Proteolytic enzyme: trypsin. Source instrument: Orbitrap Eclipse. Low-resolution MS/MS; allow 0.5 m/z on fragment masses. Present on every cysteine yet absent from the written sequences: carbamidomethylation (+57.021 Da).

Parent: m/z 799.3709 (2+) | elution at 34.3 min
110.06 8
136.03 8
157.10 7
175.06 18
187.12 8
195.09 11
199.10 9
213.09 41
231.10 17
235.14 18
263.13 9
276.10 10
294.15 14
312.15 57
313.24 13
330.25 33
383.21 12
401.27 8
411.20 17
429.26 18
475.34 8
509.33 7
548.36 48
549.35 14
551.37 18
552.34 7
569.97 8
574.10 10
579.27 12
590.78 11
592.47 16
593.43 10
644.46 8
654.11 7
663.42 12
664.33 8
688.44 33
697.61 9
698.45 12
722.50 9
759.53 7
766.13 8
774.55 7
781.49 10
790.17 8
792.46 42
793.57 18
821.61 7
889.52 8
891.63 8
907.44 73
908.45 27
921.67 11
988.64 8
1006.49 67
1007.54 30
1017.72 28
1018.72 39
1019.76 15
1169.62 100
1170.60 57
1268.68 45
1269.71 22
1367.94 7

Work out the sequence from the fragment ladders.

The 2+ precursor at m/z 799.3709 corresponds to a neutral mass of 1596.727 Da.

The y ladder begins at 19.018 (water plus a proton) and is read from the C-terminus:
y1 175.06: +156.04 = R
y2 276.10: +101.04 = T
y? 548.36: +272.26 = a gap of unknown composition
y? 663.42: +115.06 = D
y? 792.46: +129.04 = E
y? 907.44: +114.98 = D
y? 1006.49: +99.05 = V
y? 1169.62: +163.13 = Y
y? 1268.68: +99.06 = V
From the last y ion to the intact peptide (MH+): 329.05 = a gap of unknown composition

b-ion ladder, read starting at the N-terminus, from a single proton (1.007):
b2 231.10: +230.09 = a gap consistent with D + D, or E + T, or M + V
b3 330.25: +99.15 = V
b4 429.26: +99.01 = V
b5 592.47: +163.21 = Y

Sequence with mass gaps: [gap 230.09]VVYVDED[gap 272.26]TR.

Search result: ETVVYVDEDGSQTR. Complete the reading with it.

- ET: calculated 230.090, observed 230.09
- GSQ: calculated 272.112, observed 272.26
Calculated mass 1596.727 Da; observed 1596.727 Da.

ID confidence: confident
Explained peaks: 136.03 is Y immonium | 157.10 is y1-18 | 175.06 is y1 | 213.09 is b2-18 | 231.10 is b2 | 276.10 is y2 | 312.15 is b3-18 | 330.25 is b3 | 401.27 is a4 | 411.20 is b4-18 | 429.26 is b4 | 548.36 is y5 | 549.35 is y5 13C | 592.47 is b5 | 663.42 is y6 | 774.55 is y7-18 | 792.46 is y7 | 793.57 is y7 13C | 889.52 is y8-18 | 907.44 is y8 | 908.45 is y8 13C | 1006.49 is y9 | 1007.54 is y9 13C | 1169.62 is y10 | 1170.60 is y10 13C | 1268.68 is y11 | 1269.71 is y11 13C